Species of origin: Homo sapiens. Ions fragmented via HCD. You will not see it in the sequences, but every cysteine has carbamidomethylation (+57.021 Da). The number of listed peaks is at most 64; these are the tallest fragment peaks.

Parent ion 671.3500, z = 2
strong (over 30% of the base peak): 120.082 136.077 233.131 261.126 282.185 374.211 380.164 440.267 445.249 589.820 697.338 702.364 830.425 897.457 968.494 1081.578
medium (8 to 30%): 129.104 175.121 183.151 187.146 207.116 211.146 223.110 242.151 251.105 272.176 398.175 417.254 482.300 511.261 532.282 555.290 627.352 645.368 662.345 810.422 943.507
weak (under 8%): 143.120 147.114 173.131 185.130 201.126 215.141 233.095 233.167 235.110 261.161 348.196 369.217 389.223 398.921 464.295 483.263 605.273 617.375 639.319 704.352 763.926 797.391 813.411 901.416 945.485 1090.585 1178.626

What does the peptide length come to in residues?
Length: 11 residues.

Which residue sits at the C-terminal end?
That is arginine (R).

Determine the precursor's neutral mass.
Computed: 1340.685 Da. Method: (m/z − 1.00728) × 2.

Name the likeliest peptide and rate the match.
YPLASLPFYDR, 99%

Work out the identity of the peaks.
mz,ion
120.082,immonium F
136.077,immonium Y
173.131,int SL-CO
175.121,y1
183.151,int PL-CO
185.130,int LA
201.126,int SL
211.146,int PL
233.131,a2
261.126,b2
282.185,int PLA
369.217,int PLAS
374.211,b3
417.254,a4
445.249,b4
482.300,int PLASL
532.282,b5
589.820,y10++
617.375,a6
627.352,b6-H2O
645.368,b6
662.345,prec-H2O++
697.338,y5
810.422,y6
897.457,y7
968.494,y8
1081.578,y9
1178.626,y10

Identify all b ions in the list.
b2, b3, b4, b5 and b6.